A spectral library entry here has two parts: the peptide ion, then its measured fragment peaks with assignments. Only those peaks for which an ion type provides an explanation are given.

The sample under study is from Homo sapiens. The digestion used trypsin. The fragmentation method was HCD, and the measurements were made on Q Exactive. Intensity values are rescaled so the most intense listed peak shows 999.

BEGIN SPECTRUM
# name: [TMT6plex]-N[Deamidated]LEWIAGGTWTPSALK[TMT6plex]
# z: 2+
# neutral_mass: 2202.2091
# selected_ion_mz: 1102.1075
Ion m/z;Rel. Int.;annotation
159.092;113;Imm-W
230.170;999;intact tag
238.119;30;internal-PSA-H2O
256.129;39;internal-PSA
345.197;388;b1
376.276;347;y1
430.286;97;a2
458.281;173;b2
489.360;122;y2
559.329;132;a3
560.397;82;y3
587.324;627;b3
647.430;26;y4
744.481;360;y5
745.408;138;a4
773.403;309;b4
845.529;63;y6
858.491;42;a5
886.486;144;b5
957.524;74;b6
1014.544;22;b7
1031.610;28;y7
1071.568;25;b8
1246.699;35;y10
1317.741;36;y11
END SPECTRUM
Match confidence: 99%

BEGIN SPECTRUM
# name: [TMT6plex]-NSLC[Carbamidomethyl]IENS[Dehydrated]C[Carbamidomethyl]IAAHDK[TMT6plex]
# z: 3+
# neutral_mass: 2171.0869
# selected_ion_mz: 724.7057
Ion m/z;Rel. Int.;annotation
102.055;172;Imm-E
110.072;666;Imm-H
133.043;582;Imm-C(cam)
181.108;64;internal-AH-CO
184.072;130;internal-NS[Dehydrated]
209.103;97;internal-AH
230.059;82;internal-S[Dehydrated]C[Carbamidomethyl]
230.170;944;intact tag
243.134;78;internal-IE
246.127;211;internal-LC[Carbamidomethyl]-CO
253.093;143;internal-HD
274.121;101;internal-LC[Carbamidomethyl]
314.684;408;y3++
343.143;121;internal-S[Dehydrated]C[Carbamidomethyl]I
344.213;147;b1
350.203;117;y4++
376.275;999;y1
414.179;76;internal-S[Dehydrated]C[Carbamidomethyl]IA
431.245;335;b2
491.302;642;y2
516.334;92;a3
544.329;525;b3
628.361;424;y3
676.364;147;a4
699.397;281;y4
704.359;845;b4
770.435;263;y5
789.448;76;a5
817.444;292;b5
883.520;85;y6
946.486;237;b6
1060.530;103;b7
1112.570;106;y8
1129.548;100;b8
END SPECTRUM
Match confidence: 90%

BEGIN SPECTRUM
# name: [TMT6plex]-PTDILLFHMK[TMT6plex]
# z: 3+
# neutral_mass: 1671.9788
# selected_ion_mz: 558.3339
Ion m/z;Rel. Int.;annotation
110.072;587;Imm-H
120.081;999;Imm-F
230.170;364;intact tag
257.139;29;internal-FH-CO
269.106;36;internal-HM
285.134;71;internal-FH
322.691;128;y3++
376.275;506;y1
507.316;459;y2
543.297;497;b3
628.383;19;a4
644.374;146;y3
656.381;329;b4
741.472;34;a5
769.464;301;b5
791.442;63;y4
854.554;22;a6
882.549;110;b6
904.528;17;y5
1029.619;24;b7
END SPECTRUM
Match confidence: 99%